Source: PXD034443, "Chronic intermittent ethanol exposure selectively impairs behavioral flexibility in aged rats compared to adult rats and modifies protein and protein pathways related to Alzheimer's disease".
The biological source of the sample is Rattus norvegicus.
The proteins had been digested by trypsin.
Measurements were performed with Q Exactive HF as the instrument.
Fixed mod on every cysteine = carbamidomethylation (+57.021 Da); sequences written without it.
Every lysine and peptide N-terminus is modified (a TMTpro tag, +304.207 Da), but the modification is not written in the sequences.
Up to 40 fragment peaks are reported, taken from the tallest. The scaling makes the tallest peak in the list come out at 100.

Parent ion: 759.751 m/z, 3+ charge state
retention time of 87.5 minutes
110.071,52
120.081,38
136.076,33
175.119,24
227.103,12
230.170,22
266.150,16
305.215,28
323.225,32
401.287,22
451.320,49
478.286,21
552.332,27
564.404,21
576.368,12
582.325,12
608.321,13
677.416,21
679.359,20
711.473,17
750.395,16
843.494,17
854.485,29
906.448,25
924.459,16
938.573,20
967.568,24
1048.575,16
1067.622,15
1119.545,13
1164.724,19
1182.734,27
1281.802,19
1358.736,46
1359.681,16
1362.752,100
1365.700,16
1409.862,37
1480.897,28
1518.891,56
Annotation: 451.32: y1, 564.40: y2, 711.47: y3, 608.32: b3, 679.36: b4, 750.40: b5, 924.46: b7, 967.57: y5-17, 906.45: b7-18, 120.08: imm F, 305.22: whole tag
Match: SSEAASSIQQCLFLK (99%)
PTMs: only the fixed ones | Formula: C87[13C]14H167N21[15N]4O31S | Calculated monoisotopic mass: 2276.2332 Da | Intensity explained: 25% | Bonds covered: 7 of 14 | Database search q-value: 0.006 | Protein: E3 ubiquitin-protein ligase TRIM32 (Trim32, Q66H79) | Residues: 347-361 | Protein's organism: Rattus norvegicus | Neutral mass: 2276.231 Da | Residues whose order the peaks leave open: S1-E3, I8-L12